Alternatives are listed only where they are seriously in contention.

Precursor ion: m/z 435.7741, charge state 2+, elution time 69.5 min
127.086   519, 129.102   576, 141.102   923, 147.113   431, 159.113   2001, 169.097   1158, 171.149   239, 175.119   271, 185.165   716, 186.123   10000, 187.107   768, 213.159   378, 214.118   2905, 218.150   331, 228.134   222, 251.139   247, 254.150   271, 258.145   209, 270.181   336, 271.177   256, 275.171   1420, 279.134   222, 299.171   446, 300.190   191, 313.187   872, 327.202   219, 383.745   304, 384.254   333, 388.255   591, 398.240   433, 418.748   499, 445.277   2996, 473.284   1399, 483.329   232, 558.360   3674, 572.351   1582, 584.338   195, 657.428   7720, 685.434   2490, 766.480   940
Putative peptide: NVVIGLGAK [0.99]
Calculated mass: 869.5335 Da
Error: +0.2 ppm
Bonds covered: 7 of 8
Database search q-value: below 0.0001
Species: [Clostridium] asparagiforme
Neutral mass: 869.534 Da
Order not fixed by the main ion series: N1-V2
Fragment annotation:
127.086   519 ?, 129.102   576 y1-H2O, 141.102   923 ?, 147.113   431 y1, 159.113   2001 ?, 169.097   1158 ?, 171.149   239 ?, 175.119   271 ?, 185.165   716 internal-VI-CO, 186.123   10000 a2, 187.107   768 ?, 213.159   378 internal-VI, 214.118   2905 b2, 218.150   331 y2, 228.134   222 internal-GLG, 251.139   247 ?, 254.150   271 ?, 258.145   209 y3-NH3, 270.181   336 internal-VIG, 271.177   256 ?, 275.171   1420 y3, 279.134   222 ?, 299.171   446 internal-GLGA, 300.190   191 ?, 313.187   872 b3, 327.202   219 ?, 383.745   304 ?, 384.254   333 ?, 388.255   591 y4, 398.240   433 ?, 418.748   499 ?, 445.277   2996 y5, 473.284   1399 ?, 483.329   232 ?, 558.360   3674 y6, 572.351   1582 ?, 584.338   195 ?, 657.428   7720 y7, 685.434   2490 ?, 766.480   940 ?

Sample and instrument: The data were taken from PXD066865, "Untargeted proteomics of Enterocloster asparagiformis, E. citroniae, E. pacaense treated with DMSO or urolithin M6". Experimental condition: material: cell lysate; treatment: vehicle (DMSO); time: 4 h. The peptides result from digestion with trypsin. The data come from Orbitrap Fusion.